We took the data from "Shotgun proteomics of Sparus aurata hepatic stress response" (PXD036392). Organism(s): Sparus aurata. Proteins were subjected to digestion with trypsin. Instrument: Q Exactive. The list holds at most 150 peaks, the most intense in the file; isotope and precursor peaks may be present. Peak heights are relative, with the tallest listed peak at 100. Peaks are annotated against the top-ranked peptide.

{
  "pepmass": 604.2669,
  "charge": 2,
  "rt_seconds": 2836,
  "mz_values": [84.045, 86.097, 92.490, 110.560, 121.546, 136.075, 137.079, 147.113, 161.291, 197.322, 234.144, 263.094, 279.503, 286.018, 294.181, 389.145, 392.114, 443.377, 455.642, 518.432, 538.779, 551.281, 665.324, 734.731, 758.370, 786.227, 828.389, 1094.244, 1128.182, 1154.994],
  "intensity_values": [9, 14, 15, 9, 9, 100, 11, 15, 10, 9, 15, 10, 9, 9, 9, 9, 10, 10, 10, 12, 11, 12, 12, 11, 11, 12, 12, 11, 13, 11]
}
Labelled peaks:
136.075 → immonium Y
147.113 → y1
665.324 → y6
828.389 → y7
551.281 → y5
137.079 → immonium Y iso1
84.045 → immonium E-H2O
294.181 → y2
Proposed peptide: ESYYNGEAFK (prob. 0.99)
Elemental formula: C55H74N12O19
Theoretical neutral mass: 1206.5193 Da
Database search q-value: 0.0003
Order taken from the database: E1-Y3, G6-A8